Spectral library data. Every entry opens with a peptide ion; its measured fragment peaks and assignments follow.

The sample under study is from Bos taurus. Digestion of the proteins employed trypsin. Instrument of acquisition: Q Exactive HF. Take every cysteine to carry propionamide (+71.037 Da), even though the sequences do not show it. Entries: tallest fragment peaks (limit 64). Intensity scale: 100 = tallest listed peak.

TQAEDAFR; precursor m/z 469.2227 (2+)
(70.0657,17); (72.0812,37); (74.0605,87) [a1]; (84.0449,37) [imm(E-H2O)]; (84.0813,20);
(84.7952,7); (86.0968,89); (101.0713,18) [imm(Q)]; (102.0552,55) [imm(E)]; (115.9843,7);
(119.0817,96); (129.0661,19); (129.1023,30); (130.0866,20); (136.0760,11);
(147.1127,42); (155.0811,9); (158.0922,7) [y1-NH3]; (158.7541,7); (175.1191,33) [y1];
(178.0491,7); (183.0773,12); (183.1133,17); (195.0760,47); (197.1282,99);
(202.1178,8) [a2]; (212.1029,13) [b2-H2O]; (212.9686,39); (215.1385,49); (218.1505,9);
(225.1237,36); (230.1134,85) [b2]; (243.1338,9); (260.1977,19); (296.1596,12);
(301.1501,9) [b3]; (306.6709,8); (319.1976,24); (322.1844,11) [y2]; (346.2190,7);
(354.1680,13); (358.1389,9); (393.2222,31) [y3]; (395.6964,12); (402.2358,11);
(409.6924,29) [y7-H2O 2+]; (427.7425,10); (430.1803,33); (430.6883,10); (459.7429,24);
(466.2328,33); (476.2680,8); (501.3030,14); (508.2514,26) [y4]; (565.3029,32);
(624.3117,8); (630.3431,8); (637.2950,27) [y5]; (676.3330,15); (694.3431,28);
(708.3311,100) [y6]; (737.3795,9); (780.9265,7); (819.3641,14) [y7-NH3]
Match probability: 99%

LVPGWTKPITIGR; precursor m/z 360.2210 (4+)
(104.9132,8); (120.0817,18); (127.0870,9) [internal PG-CO]; (129.1026,46); (129.1115,7);
(130.0654,18); (132.1019,10); (140.9815,8); (141.2206,7); (155.0823,16) [internal PG];
(158.0930,10) [y1-NH3]; (159.0919,20) [imm(W)]; (175.1194,28) [y1]; (177.1024,17); (182.3538,9);
(183.1508,27); (185.1653,100) [a2]; (212.9777,33); (213.1608,26) [b2]; (215.1165,10) [y2-NH3];
(230.1495,16) [internal TK]; (232.1406,70) [y2]; (238.1190,8); (251.7252,8); (305.4850,9);
(334.1813,16); (341.1606,18) [internal PGW]; (345.2259,68) [y3]; (346.2243,10); (348.2903,8);
(370.7391,8); (376.7282,12); (390.7252,9); (403.2409,10); (442.2074,14) [internal PGWT];
(446.2726,36) [y4]; (516.3340,9); (559.3535,11) [y5]; (559.4828,9); (564.8313,10) [y10 2+];
(638.3975,10) [y6-H2O]; (656.4077,45) [y6]; (743.4525,9); (891.3917,9)
Match probability: 99%

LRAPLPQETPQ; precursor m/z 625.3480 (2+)
(101.0713,6) [imm(Q)]; (102.0554,10) [imm(E)]; (104.6529,4); (110.0714,15); (115.0866,4);
(120.0806,13); (129.1022,23); (136.0755,10); (147.0766,12) [y1]; (147.1129,7);
(155.0807,6); (164.5325,4); (171.1138,5); (172.0720,7); (173.0919,8);
(201.0868,11); (211.9013,4); (212.9781,13); (213.0872,7); (226.1183,6) [y2-H2O];
(240.1356,5); (244.1292,100) [y2]; (284.5897,4); (287.0998,8); (303.5747,5);
(310.1372,4); (341.2252,4) [b3]; (345.1769,6) [y3]; (456.2056,7) [y4-H2O]; (551.3646,24) [b5];
(656.3651,7); (699.3209,5) [y6]; (723.8287,5); (746.4075,12); (769.4528,6);
(776.4806,9) [b7]; (833.4476,6); (843.0359,4); (905.5199,9) [b8]; (926.4362,5);
(962.5275,6); (978.5817,10); (988.5553,9) [b9-H2O]; (1006.5586,21) [b9]; (1149.5668,5)
Match probability: 99%

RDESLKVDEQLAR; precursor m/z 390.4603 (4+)
(110.0718,11); (120.0809,39); (129.1023,100); (129.1125,6) [a1]; (130.0867,15);
(136.0757,37); (143.1179,8); (147.1131,28); (149.0238,10); (167.0336,4);
(171.1492,13); (173.1286,11); (175.1190,23) [y1]; (183.1131,9); (185.1651,13);
(200.1393,5); (201.1234,8); (207.1127,8); (208.1083,4); (212.9646,10);
(218.1503,11); (226.1186,17); (234.1434,9); (235.1082,6); (244.1297,11);
(246.1559,27) [y2]; (262.1211,5); (265.1189,8); (272.1330,6) [b2]; (288.2015,5);
(305.1834,6); (323.8473,12); (324.5151,4); (341.2186,13); (355.1754,5);
(359.2411,16) [y3]; (365.2160,5); (372.2027,9); (373.1873,25) [a3]; (381.2028,6);
(381.6983,16); (382.1915,13); (408.2283,8); (414.7312,7) [b7 2+]; (432.2587,6);
(436.7388,7); (442.2428,9); (448.2276,4); (472.2468,12) [b8 2+]; (484.7639,6);
(485.2673,14); (487.3219,8); (512.2844,5); (536.7679,5) [b9 2+]; (542.2761,4);
(545.2792,11); (578.3138,5); (601.2966,10) [b5]; (616.3699,8); (618.3215,4);
(634.2949,8); (652.3887,4); (729.3854,5) [b6]; (840.4238,5)
Match probability: 99%